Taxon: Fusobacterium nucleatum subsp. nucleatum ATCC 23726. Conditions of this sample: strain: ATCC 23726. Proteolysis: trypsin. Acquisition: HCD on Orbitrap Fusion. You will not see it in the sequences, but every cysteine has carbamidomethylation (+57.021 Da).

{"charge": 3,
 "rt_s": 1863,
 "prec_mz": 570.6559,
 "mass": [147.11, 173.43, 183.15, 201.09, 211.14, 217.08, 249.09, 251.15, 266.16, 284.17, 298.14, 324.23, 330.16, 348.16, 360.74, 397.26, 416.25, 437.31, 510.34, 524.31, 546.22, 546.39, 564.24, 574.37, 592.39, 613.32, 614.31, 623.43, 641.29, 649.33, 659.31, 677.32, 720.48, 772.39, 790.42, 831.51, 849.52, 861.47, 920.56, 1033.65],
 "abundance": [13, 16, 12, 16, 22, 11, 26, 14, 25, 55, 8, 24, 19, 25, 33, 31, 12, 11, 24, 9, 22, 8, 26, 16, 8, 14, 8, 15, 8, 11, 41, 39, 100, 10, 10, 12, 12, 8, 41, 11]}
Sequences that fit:
  M[+15.9949]TVSEIIAEPLIIHK - 99%
Formula: C77H132N18O23S
Monoisotopic mass: 1708.9433 Da
Error: +1.5 ppm
Backbone bonds with an ion: 12 of 14
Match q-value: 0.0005
Source protein: ABC transporter, ATP-binding protein (oppF4, D5RBU9)
Protein positions: 103-117
Precursor neutral mass: 1708.946 Da
Ions assigned:
y1+: 147.11
internal PL-CO: 183.15
internal AE: 201.09
internal PL: 211.14
internal SE: 217.08
b2+: 249.09
internal IH: 251.15
y2-H2O+: 266.16
y2+: 284.17
internal AEP: 298.14
internal PLI: 324.23
b3+: 348.16
y6++: 360.74
y3+: 397.26
y7-H2O++: 416.25
internal PLII: 437.31
y4+: 510.34
b5-H2O+: 546.22
b5+: 564.24
internal PLIIH: 574.37
b6-CH4SO+: 613.32
y5+: 623.43
a6+: 649.33
b6-H2O+: 659.31
b6+: 677.32
y6+: 720.48
b7-H2O+: 772.39
y7-H2O+: 831.51
y7+: 849.52
y8+: 920.56
y9+: 1033.65